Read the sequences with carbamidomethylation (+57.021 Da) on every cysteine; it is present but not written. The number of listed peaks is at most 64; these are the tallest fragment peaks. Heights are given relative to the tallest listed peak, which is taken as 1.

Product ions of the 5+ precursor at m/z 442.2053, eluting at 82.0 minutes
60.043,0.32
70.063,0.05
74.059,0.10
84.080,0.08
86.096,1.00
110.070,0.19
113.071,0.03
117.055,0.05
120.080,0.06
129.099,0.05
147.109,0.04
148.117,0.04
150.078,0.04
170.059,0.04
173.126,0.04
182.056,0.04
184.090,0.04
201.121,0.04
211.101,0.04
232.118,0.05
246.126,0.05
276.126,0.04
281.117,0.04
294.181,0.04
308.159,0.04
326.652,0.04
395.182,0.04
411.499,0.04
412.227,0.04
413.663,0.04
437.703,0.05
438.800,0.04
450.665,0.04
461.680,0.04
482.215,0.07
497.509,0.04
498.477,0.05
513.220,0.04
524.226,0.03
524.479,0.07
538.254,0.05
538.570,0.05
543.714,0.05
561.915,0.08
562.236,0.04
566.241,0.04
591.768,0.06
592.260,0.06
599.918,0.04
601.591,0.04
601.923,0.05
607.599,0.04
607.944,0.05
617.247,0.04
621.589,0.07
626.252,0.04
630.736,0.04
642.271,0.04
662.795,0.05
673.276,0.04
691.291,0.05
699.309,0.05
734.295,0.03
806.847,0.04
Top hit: no reliable match
Neutral mass: 2205.990 Da

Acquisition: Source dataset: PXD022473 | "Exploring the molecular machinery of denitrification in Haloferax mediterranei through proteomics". The sample derives from Haloferax mediterranei ATCC 33500. Experimental condition: strain: R-4 (ATCC 33500); material: membrane fraction (detergent micelles); genotype: wild type; treatment: anaerobic with 50 mM nitrate (denitrifying); time: 6 days anaerobic incubation; medium: 20% salt water with 0.5% yeast extract; extract: Triton X-100 solubilised membrane proteins; method: reversed-phase peptide LC, positive ESI QTOF, Auto MS/MS. Digestion protease: trypsin. Dissociation method: CID.